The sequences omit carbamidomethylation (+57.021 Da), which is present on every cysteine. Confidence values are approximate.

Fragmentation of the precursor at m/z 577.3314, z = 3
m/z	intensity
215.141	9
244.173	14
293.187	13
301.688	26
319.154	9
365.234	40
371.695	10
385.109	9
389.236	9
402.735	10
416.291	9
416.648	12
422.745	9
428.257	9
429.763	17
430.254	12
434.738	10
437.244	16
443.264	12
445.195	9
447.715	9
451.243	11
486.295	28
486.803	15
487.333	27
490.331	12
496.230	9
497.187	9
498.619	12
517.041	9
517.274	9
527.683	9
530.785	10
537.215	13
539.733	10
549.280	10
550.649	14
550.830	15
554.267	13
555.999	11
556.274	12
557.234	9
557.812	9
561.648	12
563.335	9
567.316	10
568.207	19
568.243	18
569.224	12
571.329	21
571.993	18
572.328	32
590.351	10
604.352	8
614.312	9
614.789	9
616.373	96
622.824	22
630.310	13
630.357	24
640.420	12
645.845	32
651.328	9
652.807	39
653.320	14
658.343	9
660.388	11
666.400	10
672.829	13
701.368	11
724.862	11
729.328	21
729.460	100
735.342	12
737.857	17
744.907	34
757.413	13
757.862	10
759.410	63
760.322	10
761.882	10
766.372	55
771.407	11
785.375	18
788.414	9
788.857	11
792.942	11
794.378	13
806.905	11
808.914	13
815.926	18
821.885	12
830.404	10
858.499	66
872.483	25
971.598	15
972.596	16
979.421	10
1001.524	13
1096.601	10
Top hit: KIM[Oxidation]QIEIEIEAIKR (confidence 50%) or KIM[Oxidation]QLEIEIEAIKR (confidence 50%)
I/L variants: identical fragment masses.
Observed mass: 1728.972 Da
Annotated peaks for the first candidate: 416.29: y3 | 487.33: y4 | 244.17: y4(2+) | 616.37: y5 | 729.46: y6 | 365.23: y6(2+) | 858.50: y7 | 429.76: y7(2+) | 971.60: y8 | 486.30: y8(2+) | 550.83: y9(2+) | 744.91: y12(2+) | 517.27: b4 | 630.36: b5 | 759.41: b6 | 872.48: b7 | 1001.52: b8 | 557.81: b9(2+) | 792.94: y13-17(2+) | 371.70: b6-17(2+) | 1096.60: b9-18 | 556.00: p-64(3+) | 571.33: p-18(3+) | 972.60: y8 13C

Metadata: In terms of species, the sample is from Flavobacterium sp. F52. Sample conditions: material: whole cells; medium: minimal A medium with glucose. Cleaved with trypsin. MS/MS acquired on Orbitrap Fusion.